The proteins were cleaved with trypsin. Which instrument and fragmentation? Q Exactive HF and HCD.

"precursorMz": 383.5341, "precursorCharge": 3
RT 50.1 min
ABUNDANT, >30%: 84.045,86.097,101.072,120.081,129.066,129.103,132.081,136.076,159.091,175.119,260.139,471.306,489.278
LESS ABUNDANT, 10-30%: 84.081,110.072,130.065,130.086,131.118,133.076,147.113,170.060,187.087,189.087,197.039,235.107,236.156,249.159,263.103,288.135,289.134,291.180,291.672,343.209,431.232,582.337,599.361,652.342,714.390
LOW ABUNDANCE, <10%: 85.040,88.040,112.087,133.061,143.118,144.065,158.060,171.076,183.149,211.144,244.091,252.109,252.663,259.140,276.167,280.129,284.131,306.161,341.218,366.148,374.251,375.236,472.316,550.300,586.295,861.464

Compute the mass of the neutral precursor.
The neutral mass is 1147.580 Da, from (m/z − 1.00728) × 3.

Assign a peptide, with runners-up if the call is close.
TWFDQPARK
Conf.: 0.99

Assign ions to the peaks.
* 147.113 = y1 +K
* 374.251 = y3 +AR
* 471.306 = y4 +P
* 236.156 = y4++
* 599.361 = y5 +Q
* 714.390 = y6 +D
* 861.464 = y7 +F
* 431.232 = y7++
* 288.135 = b2 +TW
* 129.103 = y1-H2O
* 130.086 = y1-NH3
* 582.337 = y5-NH3
* 291.672 = y5-NH3++
* 260.139 = a2
* 84.045 = imm(Q-NH3)
* 84.081 = imm(K-NH3)
* 88.040 = imm(D)
* 101.072 = imm(Q)
* 112.087 = imm(R-NH3)
* 120.081 = imm(F)
* 159.091 = imm(W)

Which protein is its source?
Large ribosomal subunit protein eL13 (rpl-13, P91128, Caenorhabditis elegans), residues 24 to 32.

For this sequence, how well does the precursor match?
theoretical_mz=383.5331; error=+2.6 ppm.

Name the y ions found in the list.
y1, y3, y4, y5, y6 and y7.